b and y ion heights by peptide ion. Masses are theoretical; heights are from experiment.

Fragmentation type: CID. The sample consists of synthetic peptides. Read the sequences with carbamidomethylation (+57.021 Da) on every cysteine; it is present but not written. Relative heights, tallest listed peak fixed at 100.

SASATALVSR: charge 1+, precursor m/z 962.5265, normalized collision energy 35
361.219 25 y3+
418.193 34 b5+
474.303 44 y4+
489.230 56 b6+
545.341 62 y5+
602.314 100 b7+
646.388 50 y6+
701.383 66 b8+
717.425 56 y7+
788.415 16 b9+
804.457 41 y8+
875.495 16 y9+

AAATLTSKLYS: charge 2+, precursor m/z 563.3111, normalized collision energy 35
214.119 2 b3+
269.113 23 y2+
315.166 6 b4+
372.716 4 b8++
382.197 4 y3+
428.250 16 b5+
429.258 17 b9++
492.274 9 y9++
510.790 87 b10++
527.793 1 y10++
529.298 7 b6+
597.324 17 y5+
616.330 3 b7+
698.372 41 y6+
744.425 12 b8+
811.456 10 y7+
857.509 100 b9+
912.504 6 y8+
983.541 3 y9+
1020.572 17 b10+

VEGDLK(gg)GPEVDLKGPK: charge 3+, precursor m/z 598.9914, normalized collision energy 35
229.118 11 b2+
244.166 1 y2+
301.187 1 y3+
378.734 3 y7++
401.167 2 b4+
429.282 1 y4+
443.256 2 y8++
455.735 1 b8++
491.782 4 y9++
514.251 2 b5+
520.256 18 b9++
542.366 7 y5+
569.791 1 b10++
627.304 2 b11++
641.362 8 y11++
657.393 5 y6+
683.846 1 b12++
697.904 19 y12++
747.894 2 b13++
755.417 4 y13++
756.461 10 y7+
776.404 2 b14++
783.928 100 y14++
813.410 2 b7+
824.931 1 b15++
848.449 15 y15++
982.557 1 y9+
1039.578 4 y10+

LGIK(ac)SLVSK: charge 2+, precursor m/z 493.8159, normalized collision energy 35
147.113 2 y1+
171.113 6 b2+
234.145 27 y2+
284.197 12 b3+
327.713 1 b6++
333.213 17 y3+
352.221 5 y6++
408.763 100 y7++
437.274 29 y8++
446.297 10 y4+
454.302 25 b4+
533.329 76 y5+
541.334 4 b5+
654.419 7 b6+
703.435 91 y6+
753.487 17 b7+
816.519 19 y7+
840.519 4 b8+
873.540 39 y8+

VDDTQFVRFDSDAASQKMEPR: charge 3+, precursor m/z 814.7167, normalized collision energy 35
272.172 21 y2+
401.214 2 y3+
438.224 2 y7++
473.742 1 y8++
509.261 12 y9++
532.255 8 y4+
610.290 7 y11++
660.350 7 y5+
713.318 1 b12++
741.338 1 y13++
748.836 1 b13++
784.355 2 b14++
788.408 4 y6+
868.923 4 y15++
875.440 9 y7+
942.457 7 y16++
946.477 4 y8+
961.474 2 b8+
1006.486 4 y17++
1017.515 3 y9+
1021.468 6 b18++
1057.010 3 y18++
1085.989 100 b19++
1108.542 1 b9+
1114.524 5 y19++
1172.037 3 y20++
1223.569 5 b10+
1425.628 7 b12+
1496.665 2 b13+
1567.702 3 b14+